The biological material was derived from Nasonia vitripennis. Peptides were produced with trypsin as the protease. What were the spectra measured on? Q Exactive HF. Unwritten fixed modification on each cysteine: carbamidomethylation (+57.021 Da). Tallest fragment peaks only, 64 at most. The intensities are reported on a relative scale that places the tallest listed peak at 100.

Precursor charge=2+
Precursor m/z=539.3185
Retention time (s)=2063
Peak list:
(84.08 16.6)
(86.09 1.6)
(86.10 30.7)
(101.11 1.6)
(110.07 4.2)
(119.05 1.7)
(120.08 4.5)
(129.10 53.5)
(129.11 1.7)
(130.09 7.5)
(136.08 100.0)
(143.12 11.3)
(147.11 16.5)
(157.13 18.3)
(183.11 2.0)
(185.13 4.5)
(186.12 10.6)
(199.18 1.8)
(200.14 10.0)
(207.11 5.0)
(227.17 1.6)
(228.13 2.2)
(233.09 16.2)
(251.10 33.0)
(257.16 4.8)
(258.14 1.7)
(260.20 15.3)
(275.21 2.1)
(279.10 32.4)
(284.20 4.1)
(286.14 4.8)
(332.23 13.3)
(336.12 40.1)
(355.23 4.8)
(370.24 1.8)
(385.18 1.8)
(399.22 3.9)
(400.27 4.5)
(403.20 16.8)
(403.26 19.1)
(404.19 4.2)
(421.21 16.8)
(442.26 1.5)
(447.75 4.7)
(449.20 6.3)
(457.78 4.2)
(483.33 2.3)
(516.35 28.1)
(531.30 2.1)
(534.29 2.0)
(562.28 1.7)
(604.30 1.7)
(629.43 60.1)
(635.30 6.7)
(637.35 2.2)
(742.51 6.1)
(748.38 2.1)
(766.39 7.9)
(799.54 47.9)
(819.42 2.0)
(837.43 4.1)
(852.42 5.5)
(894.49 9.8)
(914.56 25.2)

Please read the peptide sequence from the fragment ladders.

The neutral mass of the precursor (m/z 539.3185, 2+) is 1076.622 Da.

y fragments, read from the C-terminus, starting with one water and one proton (19.018):
y1 147.11: +128.09 = K
y2 275.21: +128.10 = K
y3 332.23: +57.02 = G
y4 403.26: +71.03 = A
y5 516.35: +113.09 = L/I
y6 629.43: +113.08 = L/I
y7 742.51: +113.08 = L/I
y8 799.54: +57.03 = G
y9 914.56: +115.02 = D
Subtract the last y ion from the whole peptide (MH+): 163.07 = Y

b fragments, read from the N-terminus, starting with one proton (1.007):
b2 279.10: +278.09 = tentatively D + Y, or F + M, or M + M(+15.99), order unknown
b3 336.12: +57.02 = G
b4 449.20: +113.08 = L/I
b5 562.28: +113.08 = L/I

Result: YDGIILAGKK, 1076.623 Da (calculated). The mass differences alone cannot distinguish L from I.

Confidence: 99%
Fragment assignments: [(147.11, "y1"), (275.21, "y2"), (332.23, "y3"), (403.26, "y4"), (516.35, "y5"), (629.43, "y6"), (742.51, "y7"), (799.54, "y8"), (400.27, "y8(2+)"), (914.56, "y9"), (457.78, "y9(2+)"), (279.10, "b2"), (336.12, "b3"), (449.20, "b4"), (562.28, "b5"), (129.10, "y1-H2O"), (130.09, "y1-NH3"), (251.10, "a2"), (421.21, "a4"), (534.29, "a5"), (157.13, "internal LA-CO"), (185.13, "internal LA"), (186.12, "internal GK"), (199.18, "internal II-CO"), (227.17, "internal II"), (257.16, "internal AGK"), (284.20, "internal GII"), (286.14, "internal DGI"), (355.23, "internal ILAG"), (370.24, "internal LAGK"), (399.22, "internal DGII"), (84.08, "imm K-NH3"), (86.10, "imm L/I"), (101.11, "imm K"), (136.08, "imm Y")]